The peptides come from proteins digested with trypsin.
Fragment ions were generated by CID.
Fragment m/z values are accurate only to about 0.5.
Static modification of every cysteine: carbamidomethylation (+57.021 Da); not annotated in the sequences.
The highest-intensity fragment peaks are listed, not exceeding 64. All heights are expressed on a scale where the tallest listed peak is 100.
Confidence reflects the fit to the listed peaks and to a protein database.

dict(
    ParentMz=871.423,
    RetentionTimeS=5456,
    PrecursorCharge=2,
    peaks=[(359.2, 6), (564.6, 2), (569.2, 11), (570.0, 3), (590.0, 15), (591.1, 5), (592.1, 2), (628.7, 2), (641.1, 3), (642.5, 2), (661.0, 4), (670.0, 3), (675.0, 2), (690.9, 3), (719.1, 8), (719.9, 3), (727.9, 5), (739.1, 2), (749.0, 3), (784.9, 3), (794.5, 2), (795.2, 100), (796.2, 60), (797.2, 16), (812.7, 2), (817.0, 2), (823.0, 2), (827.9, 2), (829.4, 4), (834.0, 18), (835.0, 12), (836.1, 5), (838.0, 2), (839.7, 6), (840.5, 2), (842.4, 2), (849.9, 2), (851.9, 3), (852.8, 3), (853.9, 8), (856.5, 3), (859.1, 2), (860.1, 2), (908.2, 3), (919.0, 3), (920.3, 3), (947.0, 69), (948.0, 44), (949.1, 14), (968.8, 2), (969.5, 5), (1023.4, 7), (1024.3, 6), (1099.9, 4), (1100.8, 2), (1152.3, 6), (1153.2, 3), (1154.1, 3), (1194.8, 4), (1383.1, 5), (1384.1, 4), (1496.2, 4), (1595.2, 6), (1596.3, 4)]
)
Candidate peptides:
1. (ac)-MDDWEDIPEPLLVK, high, 99%
Calculated mass: 1740.8280 Da
Residues whose order the peaks leave open: D2-W4, P8-E9, P10-L11, V13-K14
Fragment annotation:
y3	359.2
y5	569.2
y5 M+1	570.0
b4	590.0
b4 M+1	591.1
a5	690.9
b5	719.1
b5 M+1	719.9
y13++	784.9
y7	795.2
y7 M+1	796.2
b6	834.0
b6 M+1	835.0
y8	908.2
b7	947.0
b7 M+1	948.0
y9	1023.4
y9 M+1	1024.3
y10	1152.3
y10 M+1	1153.2
b12	1496.2